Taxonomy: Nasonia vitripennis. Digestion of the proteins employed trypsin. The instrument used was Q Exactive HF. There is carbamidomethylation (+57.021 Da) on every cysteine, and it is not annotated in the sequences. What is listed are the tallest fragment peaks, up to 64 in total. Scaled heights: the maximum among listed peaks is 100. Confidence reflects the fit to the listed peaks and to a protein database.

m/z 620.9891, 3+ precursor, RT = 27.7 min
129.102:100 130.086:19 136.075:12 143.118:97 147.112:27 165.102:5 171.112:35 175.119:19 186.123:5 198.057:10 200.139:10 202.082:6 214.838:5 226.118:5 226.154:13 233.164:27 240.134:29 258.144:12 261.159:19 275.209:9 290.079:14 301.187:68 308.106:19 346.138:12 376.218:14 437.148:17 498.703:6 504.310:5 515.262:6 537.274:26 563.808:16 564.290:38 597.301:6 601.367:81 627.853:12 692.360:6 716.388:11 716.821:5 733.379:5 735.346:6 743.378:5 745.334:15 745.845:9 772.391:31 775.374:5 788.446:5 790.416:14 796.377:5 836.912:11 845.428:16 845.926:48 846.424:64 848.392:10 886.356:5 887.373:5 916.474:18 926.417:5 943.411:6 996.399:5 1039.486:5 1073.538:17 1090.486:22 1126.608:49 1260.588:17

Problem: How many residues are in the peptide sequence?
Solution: A total of 17 residues.

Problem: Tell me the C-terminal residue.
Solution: Lysine, symbol K.

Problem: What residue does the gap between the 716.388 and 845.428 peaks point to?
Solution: The match is glutamate (E): gap 129.040, residue mass 129.043.

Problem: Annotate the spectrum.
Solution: y1 (147.11), y4 (376.22), y5 (504.31), y6 (601.37), y6^2 (301.19), y7 (716.39), y8 (845.43), y9 (916.47), y11 (1126.61), y11^2 (563.81), y12^2 (627.85), y14^2 (772.39), y14^3 (515.26), y15^2 (845.93), b2 (171.11), b6 (735.35), b11 (1260.59), b13^2 (743.38), y1-H2O (129.10), y1-NH3 (130.09), y2-H2O (200.14), y15-H2O^2 (836.91), a2 (143.12), int. KG (186.12), int. KP (226.15), int. EK-H2O (240.13), int. EK (258.14), int. CE (290.08), int. FC (308.11), int. FCE (437.15), y15^2 13C (846.42)

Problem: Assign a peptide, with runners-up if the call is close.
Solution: AVFCEKPIAEDPKGTAK (99%)